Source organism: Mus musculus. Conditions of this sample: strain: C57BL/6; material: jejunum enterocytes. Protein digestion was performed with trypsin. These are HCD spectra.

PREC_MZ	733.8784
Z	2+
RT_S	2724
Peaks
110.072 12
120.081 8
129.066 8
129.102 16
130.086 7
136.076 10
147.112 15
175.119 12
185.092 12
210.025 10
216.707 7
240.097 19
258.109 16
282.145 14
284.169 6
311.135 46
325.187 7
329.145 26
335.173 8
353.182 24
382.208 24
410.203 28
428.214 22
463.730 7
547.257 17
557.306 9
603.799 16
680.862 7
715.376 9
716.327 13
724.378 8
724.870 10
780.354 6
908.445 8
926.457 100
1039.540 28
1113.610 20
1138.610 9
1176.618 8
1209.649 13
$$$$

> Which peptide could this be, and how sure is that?
EQAVIPLTDSEHK (prob. 99%)

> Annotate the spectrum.
926.457 [y8] | 311.135 [b3-H2O] | 1039.540 [y9] | 410.203 [b4-H2O] | 329.145 [b3] | 428.214 [b4] | 240.097 [b2-H2O] | 258.109 [b2] | 129.102 [y1-H2O] | 147.112 [y1] | 716.327 [y6] | 1209.649 [y11] | 110.072 [immonium H] | 724.870 [precursor-H2O++] | 1138.610 [y10] | 908.445 [y8-H2O] | 130.086 [y1-NH3] | 463.730 [y8++] | 284.169 [y2]

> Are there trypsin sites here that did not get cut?
Zero.